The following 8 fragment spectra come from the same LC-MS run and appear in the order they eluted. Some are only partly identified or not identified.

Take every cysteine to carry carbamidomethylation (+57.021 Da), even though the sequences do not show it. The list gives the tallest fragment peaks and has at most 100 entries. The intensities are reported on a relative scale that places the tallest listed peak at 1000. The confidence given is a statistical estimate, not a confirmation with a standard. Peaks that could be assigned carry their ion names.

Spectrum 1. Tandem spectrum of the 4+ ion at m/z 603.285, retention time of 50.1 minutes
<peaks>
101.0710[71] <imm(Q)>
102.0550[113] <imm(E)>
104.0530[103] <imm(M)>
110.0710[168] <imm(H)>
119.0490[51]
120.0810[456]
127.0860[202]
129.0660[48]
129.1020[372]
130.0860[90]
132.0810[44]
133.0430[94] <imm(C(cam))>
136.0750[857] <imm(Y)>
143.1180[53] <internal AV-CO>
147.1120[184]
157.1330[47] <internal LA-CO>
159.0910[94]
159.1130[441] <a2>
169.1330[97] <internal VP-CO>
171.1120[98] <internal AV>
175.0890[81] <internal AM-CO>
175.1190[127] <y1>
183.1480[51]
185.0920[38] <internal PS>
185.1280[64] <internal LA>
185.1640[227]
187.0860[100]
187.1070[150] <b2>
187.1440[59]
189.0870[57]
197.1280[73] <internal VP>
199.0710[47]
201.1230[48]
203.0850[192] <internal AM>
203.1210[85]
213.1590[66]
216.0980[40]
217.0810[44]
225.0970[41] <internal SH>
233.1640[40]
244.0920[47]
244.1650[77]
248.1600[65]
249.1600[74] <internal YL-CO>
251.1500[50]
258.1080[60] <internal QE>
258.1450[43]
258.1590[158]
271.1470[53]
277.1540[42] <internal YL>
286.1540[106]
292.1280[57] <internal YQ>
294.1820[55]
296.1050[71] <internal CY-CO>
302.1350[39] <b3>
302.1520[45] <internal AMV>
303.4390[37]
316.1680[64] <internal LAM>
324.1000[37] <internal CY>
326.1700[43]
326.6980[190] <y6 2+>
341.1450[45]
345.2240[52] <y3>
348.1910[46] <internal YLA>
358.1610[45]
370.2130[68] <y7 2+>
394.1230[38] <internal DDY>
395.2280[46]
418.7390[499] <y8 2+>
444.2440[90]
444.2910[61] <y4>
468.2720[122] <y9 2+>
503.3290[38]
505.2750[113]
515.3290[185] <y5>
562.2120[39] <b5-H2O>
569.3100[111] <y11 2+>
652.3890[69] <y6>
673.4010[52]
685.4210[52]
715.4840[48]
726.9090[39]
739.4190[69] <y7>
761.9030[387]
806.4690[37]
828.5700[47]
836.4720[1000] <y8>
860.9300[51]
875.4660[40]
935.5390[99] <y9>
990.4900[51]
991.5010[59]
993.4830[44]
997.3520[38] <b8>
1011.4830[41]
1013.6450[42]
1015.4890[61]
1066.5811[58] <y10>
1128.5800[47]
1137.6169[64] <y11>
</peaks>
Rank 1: SVDDYQECYLAMVPSHAVVAR
Est. probability: 0.99

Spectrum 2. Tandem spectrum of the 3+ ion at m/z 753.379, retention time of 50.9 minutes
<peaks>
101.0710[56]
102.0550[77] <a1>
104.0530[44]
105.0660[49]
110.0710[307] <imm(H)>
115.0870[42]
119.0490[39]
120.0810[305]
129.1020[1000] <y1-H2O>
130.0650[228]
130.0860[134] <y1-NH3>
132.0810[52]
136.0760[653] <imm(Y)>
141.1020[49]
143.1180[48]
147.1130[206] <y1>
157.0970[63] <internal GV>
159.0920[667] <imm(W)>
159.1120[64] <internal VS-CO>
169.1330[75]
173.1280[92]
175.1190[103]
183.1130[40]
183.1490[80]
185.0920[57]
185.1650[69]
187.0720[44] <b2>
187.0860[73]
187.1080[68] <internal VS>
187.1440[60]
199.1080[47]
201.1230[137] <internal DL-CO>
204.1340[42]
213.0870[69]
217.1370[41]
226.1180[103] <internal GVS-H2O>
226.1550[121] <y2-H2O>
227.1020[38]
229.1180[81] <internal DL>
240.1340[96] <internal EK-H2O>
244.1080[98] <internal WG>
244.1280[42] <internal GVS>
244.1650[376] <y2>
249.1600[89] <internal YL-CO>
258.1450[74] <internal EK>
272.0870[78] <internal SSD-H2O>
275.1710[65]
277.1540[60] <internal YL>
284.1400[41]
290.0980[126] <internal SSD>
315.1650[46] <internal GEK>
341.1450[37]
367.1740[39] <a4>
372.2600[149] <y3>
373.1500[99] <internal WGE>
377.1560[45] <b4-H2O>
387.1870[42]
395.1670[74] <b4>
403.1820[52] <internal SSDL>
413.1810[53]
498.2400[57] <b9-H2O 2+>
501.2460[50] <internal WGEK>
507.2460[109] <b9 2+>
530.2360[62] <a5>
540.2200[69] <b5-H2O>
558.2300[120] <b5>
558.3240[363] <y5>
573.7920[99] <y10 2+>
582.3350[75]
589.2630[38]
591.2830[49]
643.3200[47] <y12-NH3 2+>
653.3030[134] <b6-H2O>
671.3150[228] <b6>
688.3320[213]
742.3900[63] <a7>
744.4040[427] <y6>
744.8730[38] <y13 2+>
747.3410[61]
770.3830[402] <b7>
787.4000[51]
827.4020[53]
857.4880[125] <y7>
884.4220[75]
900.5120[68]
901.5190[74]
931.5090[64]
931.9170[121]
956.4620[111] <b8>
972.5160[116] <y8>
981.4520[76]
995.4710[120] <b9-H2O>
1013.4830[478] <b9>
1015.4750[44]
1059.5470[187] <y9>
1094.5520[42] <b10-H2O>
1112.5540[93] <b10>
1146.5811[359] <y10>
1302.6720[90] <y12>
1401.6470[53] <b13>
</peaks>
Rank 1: EGAHYLVWGVSSDLWGEKPK
Est. probability: 0.99

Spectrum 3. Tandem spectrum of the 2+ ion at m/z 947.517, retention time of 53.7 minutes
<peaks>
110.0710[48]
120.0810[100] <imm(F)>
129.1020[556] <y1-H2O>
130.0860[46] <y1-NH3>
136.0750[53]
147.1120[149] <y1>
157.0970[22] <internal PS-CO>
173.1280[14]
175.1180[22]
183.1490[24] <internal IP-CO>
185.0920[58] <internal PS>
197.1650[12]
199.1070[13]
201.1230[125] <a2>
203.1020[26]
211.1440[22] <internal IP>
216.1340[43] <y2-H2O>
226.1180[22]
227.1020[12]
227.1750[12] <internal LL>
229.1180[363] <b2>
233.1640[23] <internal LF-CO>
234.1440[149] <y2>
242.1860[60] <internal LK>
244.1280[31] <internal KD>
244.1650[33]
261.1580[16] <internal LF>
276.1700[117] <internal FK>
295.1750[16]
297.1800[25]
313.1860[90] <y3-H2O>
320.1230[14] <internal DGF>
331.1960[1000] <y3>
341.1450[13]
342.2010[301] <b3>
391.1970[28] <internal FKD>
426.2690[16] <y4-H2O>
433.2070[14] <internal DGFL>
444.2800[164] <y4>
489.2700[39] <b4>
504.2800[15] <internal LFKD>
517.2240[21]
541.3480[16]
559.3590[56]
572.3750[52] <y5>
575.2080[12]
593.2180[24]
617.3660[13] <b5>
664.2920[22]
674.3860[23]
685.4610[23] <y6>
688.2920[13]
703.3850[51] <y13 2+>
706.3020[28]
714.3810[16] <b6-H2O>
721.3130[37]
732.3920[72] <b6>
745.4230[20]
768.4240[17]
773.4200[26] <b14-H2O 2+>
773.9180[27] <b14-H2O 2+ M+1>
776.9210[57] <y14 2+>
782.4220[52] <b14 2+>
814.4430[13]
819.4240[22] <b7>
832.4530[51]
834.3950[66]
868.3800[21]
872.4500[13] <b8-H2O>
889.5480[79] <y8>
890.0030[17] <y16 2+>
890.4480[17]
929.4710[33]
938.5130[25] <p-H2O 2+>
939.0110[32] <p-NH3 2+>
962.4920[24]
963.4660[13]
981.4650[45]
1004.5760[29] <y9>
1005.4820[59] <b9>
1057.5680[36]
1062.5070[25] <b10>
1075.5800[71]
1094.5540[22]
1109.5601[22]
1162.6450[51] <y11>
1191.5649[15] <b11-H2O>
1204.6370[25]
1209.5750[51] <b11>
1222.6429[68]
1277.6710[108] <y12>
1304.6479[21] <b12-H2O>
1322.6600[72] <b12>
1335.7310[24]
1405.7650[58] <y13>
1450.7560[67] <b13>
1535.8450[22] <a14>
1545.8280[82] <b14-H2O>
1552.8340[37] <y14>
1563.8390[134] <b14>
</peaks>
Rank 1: DLLFKDSADGFLKIPSK
Est. probability: 0.99

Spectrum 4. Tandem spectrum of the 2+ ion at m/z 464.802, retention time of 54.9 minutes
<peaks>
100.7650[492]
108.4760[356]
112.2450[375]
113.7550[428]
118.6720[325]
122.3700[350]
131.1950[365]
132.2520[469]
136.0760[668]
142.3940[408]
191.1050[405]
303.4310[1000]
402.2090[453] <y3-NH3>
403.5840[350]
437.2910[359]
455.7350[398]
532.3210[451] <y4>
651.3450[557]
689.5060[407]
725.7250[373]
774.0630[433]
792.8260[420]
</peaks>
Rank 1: VAIIIPFR
Est. probability: 0.55
Lower-ranked matches: something unlisted (prob. 0.45)

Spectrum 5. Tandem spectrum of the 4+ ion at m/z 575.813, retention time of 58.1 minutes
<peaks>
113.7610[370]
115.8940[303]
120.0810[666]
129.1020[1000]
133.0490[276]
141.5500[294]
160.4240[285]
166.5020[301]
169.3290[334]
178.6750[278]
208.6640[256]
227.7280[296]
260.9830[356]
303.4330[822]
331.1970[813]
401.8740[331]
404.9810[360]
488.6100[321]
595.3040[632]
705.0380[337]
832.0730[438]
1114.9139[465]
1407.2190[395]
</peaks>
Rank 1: no confident match

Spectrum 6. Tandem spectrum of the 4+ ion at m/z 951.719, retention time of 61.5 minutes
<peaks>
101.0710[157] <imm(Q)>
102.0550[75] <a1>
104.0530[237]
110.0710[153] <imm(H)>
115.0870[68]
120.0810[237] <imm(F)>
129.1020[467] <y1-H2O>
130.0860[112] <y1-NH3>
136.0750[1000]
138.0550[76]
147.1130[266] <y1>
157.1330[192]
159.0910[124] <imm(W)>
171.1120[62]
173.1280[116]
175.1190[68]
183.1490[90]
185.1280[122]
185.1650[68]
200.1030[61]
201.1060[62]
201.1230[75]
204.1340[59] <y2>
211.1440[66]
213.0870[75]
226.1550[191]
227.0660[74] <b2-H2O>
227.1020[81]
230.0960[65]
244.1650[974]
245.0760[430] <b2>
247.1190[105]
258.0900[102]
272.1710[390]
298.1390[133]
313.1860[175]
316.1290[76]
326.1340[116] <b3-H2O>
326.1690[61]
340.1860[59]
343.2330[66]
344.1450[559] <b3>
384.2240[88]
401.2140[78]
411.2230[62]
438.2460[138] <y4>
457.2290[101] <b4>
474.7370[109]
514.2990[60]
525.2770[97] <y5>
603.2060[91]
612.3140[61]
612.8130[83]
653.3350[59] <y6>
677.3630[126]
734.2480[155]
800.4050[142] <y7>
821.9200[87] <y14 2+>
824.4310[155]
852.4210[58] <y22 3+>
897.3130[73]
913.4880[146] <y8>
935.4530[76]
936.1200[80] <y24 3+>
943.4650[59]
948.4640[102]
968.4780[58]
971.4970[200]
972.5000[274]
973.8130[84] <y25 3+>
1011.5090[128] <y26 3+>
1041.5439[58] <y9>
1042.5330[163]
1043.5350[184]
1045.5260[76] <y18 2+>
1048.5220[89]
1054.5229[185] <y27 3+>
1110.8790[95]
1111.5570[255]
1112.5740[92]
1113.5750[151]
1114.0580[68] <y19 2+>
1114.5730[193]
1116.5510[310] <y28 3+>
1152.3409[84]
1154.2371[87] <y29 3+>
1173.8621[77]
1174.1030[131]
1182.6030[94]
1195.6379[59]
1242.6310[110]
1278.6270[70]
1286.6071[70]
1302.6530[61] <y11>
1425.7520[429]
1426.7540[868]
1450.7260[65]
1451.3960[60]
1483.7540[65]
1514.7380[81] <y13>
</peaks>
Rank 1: EDVIWELLNHAQEHFGKDKPDNFQLFQSPHGK
Est. probability: 0.99

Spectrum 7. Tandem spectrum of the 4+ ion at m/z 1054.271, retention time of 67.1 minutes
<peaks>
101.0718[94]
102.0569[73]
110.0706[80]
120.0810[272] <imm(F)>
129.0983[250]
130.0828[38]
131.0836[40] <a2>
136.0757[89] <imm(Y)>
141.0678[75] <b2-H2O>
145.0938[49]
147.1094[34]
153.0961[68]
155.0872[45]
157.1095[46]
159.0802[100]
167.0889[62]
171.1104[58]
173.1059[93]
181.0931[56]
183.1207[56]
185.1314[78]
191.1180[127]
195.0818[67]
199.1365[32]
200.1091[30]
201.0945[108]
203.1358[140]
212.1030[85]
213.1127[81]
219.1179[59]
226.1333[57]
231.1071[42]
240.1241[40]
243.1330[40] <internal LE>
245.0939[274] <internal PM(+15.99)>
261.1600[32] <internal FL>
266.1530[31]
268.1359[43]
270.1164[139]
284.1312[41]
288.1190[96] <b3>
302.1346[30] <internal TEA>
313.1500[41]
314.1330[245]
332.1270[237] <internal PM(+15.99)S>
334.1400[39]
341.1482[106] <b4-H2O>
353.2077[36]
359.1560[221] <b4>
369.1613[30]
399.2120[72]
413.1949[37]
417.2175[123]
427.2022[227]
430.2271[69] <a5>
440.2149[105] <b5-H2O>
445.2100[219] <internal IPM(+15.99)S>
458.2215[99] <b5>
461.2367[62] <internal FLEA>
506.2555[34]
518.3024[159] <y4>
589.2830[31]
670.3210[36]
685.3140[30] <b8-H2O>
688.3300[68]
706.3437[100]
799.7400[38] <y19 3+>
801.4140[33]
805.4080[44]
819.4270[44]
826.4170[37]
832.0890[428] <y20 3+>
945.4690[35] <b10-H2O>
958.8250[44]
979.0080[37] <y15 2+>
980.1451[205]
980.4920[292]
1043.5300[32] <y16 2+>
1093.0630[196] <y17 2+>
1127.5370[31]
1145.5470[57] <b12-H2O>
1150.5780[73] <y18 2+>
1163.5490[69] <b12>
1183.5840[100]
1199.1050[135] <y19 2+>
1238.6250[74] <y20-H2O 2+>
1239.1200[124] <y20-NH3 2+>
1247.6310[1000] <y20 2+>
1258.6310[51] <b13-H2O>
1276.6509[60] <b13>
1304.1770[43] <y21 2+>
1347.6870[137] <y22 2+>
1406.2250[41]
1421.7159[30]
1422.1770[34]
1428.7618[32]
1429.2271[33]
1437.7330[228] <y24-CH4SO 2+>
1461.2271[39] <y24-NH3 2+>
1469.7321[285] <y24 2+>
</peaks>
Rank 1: GTEAVGSTFLEAIPM(+15.99)SLPPDVEFNRPFLCILYDRNTK
Est. probability: 0.90

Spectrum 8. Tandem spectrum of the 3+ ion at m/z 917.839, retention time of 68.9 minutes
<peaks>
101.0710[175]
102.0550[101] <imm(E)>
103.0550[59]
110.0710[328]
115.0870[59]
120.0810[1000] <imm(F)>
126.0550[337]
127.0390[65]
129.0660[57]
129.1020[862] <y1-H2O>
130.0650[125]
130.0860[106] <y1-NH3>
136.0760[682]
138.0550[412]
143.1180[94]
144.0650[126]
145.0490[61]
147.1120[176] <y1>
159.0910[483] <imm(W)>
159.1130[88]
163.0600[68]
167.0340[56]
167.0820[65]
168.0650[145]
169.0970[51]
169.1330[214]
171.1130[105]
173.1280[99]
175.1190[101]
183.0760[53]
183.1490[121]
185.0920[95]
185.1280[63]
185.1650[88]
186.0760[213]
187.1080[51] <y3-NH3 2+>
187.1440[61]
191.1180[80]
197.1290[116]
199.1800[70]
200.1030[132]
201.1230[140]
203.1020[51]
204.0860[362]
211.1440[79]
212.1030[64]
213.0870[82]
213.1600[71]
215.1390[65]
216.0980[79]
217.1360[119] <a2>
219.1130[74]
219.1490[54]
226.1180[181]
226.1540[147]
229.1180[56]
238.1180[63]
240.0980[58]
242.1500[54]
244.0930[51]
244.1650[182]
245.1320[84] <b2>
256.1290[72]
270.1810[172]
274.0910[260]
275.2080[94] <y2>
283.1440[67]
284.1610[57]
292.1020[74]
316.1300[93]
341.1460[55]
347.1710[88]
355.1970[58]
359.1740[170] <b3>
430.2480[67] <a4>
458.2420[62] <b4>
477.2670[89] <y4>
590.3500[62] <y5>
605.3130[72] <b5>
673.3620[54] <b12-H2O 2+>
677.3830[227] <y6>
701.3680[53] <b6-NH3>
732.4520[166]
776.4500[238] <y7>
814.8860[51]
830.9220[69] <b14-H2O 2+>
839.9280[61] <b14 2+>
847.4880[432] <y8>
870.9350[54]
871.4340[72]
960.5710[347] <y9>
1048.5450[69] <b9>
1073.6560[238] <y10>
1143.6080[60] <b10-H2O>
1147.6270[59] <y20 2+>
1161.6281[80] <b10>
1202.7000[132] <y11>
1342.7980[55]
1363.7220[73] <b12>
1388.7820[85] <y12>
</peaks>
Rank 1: LMNVFLKDSITTWEILAVSLSDKK
Est. probability: 0.99

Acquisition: The study's record names Homo sapiens and Mycobacterium tuberculosis H37Rv. EBC lyophilised; 35 µg protein in 5% SDS, TCEP/chloroacetamide, S-Trap trypsin digestion; nanoLC C18 50 cm, 60 min gradient, Q Exactive HF-X DDA top12 HCD; Mascot search against human and M. tuberculosis H37Rv. Conditions of this sample: material: exhaled breath condensate; extract: total protein, trypsin digest. Digestion protease: trypsin. Instrument = Q Exactive HF-X.